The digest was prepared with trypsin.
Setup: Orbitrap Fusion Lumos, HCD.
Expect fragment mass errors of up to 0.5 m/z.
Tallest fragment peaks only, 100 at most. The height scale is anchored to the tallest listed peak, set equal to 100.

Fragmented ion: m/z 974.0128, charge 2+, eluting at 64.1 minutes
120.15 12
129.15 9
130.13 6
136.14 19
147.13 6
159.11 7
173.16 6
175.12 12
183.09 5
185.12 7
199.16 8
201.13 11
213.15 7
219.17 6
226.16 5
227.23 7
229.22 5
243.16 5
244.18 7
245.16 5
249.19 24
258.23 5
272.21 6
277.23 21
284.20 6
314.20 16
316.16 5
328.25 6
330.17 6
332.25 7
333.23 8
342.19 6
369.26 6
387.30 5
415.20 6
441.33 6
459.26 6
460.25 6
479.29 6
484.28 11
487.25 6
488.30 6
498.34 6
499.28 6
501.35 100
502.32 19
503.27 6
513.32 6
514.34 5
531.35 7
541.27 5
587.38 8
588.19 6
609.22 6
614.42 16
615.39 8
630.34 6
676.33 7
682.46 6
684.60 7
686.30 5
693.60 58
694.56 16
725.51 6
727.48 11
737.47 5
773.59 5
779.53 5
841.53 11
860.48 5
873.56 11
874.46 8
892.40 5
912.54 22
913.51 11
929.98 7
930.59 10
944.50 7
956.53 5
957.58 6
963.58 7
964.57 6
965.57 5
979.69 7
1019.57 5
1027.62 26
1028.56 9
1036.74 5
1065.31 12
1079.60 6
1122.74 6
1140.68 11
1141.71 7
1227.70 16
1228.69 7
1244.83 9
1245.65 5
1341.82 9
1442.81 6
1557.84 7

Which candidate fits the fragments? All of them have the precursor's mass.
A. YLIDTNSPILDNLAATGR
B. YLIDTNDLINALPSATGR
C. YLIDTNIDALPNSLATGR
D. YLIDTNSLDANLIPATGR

Answer D: YLIDTNSLDANLIPATGR. Matched ions (b and y): 14 for A, 11 for B, 11 for C and 17 for D.

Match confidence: 0.99
Annotated peaks: 175.12 -> y1, 333.23 -> y3, 501.35 -> y5, 614.42 -> y6, 727.48 -> y7, 841.53 -> y8, 912.54 -> y9, 1027.62 -> y10, 1140.68 -> y11, 1227.70 -> y12, 1341.82 -> y13, 1442.81 -> y14, 1557.84 -> y15, 277.23 -> b2, 316.16 -> y3-NH3, 387.30 -> y4-NH3, 484.28 -> y5-NH3, 1122.74 -> y11-H2O, 487.25 -> b4-H2O, 249.19 -> a2, 502.32 -> y5 isotope, 615.39 -> y6 isotope, 913.51 -> y9 isotope, 1028.56 -> y10 isotope, 1141.71 -> y11 isotope, 1228.69 -> y12 isotope